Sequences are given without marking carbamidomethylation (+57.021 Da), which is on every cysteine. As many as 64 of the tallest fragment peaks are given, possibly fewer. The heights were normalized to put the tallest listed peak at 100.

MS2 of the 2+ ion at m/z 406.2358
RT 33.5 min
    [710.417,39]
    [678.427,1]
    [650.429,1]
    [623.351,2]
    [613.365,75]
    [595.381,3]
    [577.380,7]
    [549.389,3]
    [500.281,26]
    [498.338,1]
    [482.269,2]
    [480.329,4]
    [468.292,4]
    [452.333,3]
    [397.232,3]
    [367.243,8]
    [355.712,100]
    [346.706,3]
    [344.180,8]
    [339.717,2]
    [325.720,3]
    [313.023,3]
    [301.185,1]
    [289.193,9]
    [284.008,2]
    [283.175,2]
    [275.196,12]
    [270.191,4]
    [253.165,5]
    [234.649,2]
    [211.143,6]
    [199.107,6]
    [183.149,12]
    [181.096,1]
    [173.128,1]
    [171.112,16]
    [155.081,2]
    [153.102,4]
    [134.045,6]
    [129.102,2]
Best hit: TPLRPLD (confidence 99%)
Calculated mass: 810.4600 Da
Precursor mass error: -3.6 ppm
Bonds covered: 6 of 6
Order not shown by the fragments: none
Interpreted peaks:
y6++ 355.712
y5 613.365
y6 710.417
y4 500.281
a2 171.112
PL-CO internal 183.149
PLR internal 367.243
y3 344.180
PLRPL internal 577.380
b2 199.107
y1 134.045
PL internal 211.143
b4 468.292
LR internal 270.191
LRPL internal 480.329
p-H2O++ 397.232
y6-H2O++ 346.706
b4++ 234.649
y4-H2O 482.269
b6++ 339.717
b5++ 283.175
a6 650.429
b6 678.427
b2-H2O 181.096

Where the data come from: The sample comes from Homo sapiens. Fragmentation by HCD.